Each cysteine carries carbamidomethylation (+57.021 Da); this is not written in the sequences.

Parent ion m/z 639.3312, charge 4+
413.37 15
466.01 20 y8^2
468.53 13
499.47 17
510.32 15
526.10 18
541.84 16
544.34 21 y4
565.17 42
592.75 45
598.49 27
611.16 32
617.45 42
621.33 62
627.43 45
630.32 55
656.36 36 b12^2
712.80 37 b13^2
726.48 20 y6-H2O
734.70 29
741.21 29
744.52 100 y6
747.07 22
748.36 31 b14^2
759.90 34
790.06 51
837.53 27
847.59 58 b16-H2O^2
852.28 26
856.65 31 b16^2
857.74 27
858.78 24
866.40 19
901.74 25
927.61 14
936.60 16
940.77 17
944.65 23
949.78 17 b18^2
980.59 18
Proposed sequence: FVEAQHSENLGVIAESVSLNFQK[Label:13C(6)15N(2)] (prob. 0.90)
Mods: a heavy SILAC label on K23; Precursor mass error: +0.1 ppm; Intensity explained: 31%; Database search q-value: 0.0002; Residues the ladder does not order: F1-V12, N20-K23

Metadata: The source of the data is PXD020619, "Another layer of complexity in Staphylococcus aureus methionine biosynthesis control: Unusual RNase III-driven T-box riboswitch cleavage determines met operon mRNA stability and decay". Sample: Staphylococcus aureus subsp. aureus str. Newman. Recorded for this sample: strain: Newman; material: cells; medium: chemically defined medium without methionine; treatment: methionine addition after methionine deprivation; dose: 10 mM methionine. Proteins were proteolysed with trypsin. Fragments were measured at unit resolution, so match them within 0.5 m/z.